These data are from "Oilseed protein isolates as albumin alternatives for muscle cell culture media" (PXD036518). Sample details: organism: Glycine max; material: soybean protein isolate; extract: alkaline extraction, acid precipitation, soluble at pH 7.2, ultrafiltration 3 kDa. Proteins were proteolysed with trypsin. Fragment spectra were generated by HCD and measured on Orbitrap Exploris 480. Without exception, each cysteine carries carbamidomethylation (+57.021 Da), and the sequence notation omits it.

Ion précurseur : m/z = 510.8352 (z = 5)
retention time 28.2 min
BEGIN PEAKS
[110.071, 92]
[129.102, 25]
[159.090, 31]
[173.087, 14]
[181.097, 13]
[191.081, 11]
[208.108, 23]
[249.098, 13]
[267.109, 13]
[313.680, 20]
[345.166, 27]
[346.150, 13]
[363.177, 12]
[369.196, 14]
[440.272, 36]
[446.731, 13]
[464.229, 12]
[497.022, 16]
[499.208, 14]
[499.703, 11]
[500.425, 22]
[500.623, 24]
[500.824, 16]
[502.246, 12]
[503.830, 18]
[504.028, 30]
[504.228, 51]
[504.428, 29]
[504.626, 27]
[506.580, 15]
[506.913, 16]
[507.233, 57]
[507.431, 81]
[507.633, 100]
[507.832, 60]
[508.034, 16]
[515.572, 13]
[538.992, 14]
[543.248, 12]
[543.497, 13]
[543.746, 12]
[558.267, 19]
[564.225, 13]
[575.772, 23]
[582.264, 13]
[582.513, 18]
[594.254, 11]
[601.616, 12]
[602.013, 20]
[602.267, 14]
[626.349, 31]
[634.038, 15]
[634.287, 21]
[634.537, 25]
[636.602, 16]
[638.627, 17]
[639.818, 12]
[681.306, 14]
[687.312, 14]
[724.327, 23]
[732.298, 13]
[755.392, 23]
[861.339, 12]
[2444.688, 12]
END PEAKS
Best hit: QPHQEEEHEQKEEHEWHRK
ID confidence: 0.99
Chemical formula: C108H156N36O37
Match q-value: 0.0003
Residues whose order the peaks leave open: Q1-H3, H8-Q10, H17-K19
Assignments:
110.071  H immonium
129.102  y1-H2O
159.090  W immonium
173.087  b3-H2O^2
208.108  b2-H2O
249.098  int(EH-H2O)
267.109  int(EH)
313.680  y4^2
345.166  b3-H2O
346.150  b3-NH3
363.177  b3
369.196  y5-H2O^2
440.272  y3
446.731  y6^2
499.208  b8-H2O^2
499.703  b8-NH3^2
502.246  y7-H2O^2
507.233  precursor-H2O^5
507.431  precursor-NH3^5
507.633  precursor-NH3^5 isotope
507.832  precursor-NH3^5 2nd isotope
508.034  precursor-NH3^5 3rd isotope
558.267  y12^3
564.225  b9-NH3^2
575.772  y8^2
602.267  b5-H2O
626.349  y4
639.818  y9^2
687.312  y15^3
732.298  b6-NH3
755.392  y5
861.339  b7-NH3